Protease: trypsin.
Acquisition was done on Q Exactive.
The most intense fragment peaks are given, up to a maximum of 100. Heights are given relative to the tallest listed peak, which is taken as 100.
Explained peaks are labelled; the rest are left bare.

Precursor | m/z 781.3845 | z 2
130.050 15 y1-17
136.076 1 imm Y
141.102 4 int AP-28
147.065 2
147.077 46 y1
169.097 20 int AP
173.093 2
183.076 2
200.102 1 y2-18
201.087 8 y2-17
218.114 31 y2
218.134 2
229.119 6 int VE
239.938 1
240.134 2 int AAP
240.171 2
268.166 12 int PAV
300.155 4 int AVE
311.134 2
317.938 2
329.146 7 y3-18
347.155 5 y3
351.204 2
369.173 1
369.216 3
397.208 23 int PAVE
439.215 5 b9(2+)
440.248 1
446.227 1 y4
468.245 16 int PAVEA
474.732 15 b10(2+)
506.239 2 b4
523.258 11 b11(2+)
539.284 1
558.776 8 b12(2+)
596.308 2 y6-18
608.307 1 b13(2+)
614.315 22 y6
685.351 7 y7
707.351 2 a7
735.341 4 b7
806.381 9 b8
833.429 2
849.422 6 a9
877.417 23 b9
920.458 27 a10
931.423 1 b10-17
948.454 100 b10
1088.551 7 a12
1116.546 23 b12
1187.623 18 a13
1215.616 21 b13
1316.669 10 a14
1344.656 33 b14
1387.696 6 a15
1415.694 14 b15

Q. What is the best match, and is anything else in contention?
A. DAYRTGAAAAPAVEAQ (99%)

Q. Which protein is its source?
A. 40S ribosomal protein S10, putative (Tc00.1047053506679.140, Q4E088, Trypanosoma cruzi), residues 146 to 161.